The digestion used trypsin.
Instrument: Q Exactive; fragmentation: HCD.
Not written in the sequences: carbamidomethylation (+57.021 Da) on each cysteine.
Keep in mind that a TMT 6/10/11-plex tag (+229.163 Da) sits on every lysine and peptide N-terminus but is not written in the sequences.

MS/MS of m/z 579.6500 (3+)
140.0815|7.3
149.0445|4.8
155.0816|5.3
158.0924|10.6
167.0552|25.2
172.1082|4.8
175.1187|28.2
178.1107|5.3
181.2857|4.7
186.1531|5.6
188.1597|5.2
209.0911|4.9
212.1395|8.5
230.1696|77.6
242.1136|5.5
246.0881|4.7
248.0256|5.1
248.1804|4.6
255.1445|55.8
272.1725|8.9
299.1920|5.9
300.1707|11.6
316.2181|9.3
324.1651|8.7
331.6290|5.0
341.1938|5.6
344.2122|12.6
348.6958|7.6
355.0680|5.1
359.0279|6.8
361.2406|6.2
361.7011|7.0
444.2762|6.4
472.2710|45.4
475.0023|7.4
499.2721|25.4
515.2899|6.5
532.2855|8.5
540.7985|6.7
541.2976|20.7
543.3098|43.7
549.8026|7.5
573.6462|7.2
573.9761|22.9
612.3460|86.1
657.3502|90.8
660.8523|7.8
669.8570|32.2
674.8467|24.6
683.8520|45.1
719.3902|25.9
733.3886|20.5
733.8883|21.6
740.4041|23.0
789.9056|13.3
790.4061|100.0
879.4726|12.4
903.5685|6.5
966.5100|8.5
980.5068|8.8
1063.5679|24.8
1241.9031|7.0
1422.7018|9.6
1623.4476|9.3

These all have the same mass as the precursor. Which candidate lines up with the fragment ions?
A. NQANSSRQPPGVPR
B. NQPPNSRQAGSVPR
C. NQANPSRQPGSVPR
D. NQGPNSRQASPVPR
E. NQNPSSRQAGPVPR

NQANPSRQPGSVPR, listed as C.

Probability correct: 99%
Annotation: 175.1187 = y(1); 272.1725 = y(2); 515.2899 = y(5); 612.3460 = y(6); 740.4041 = y(7); 540.7985 = y(10)++; 344.2122 = b(1); 472.2710 = b(2); 543.3098 = b(3); 657.3502 = b(4); 499.2721 = b(7)++; 683.8520 = b(11)++; 733.3886 = b(12)++; 158.0924 = y(1)-NH3; 255.1445 = y(2)-NH3; 361.7011 = y(7)-H2O++; 879.4726 = y(8)-NH3; 966.5100 = y(9)-NH3; 1063.5679 = y(10)-NH3; 532.2855 = y(10)-NH3++; 980.5068 = b(7)-NH3; 674.8467 = b(11)-H2O++; 316.2181 = a(1); 444.2762 = a(2); 573.6462 = prec-H2O+++; 573.9761 = prec-NH3+++; 155.0816 = internal-PG; 242.1136 = internal-PGS; 341.1938 = internal-PSR; 230.1696 = tag ion; 733.8883 = b(12)++ iso1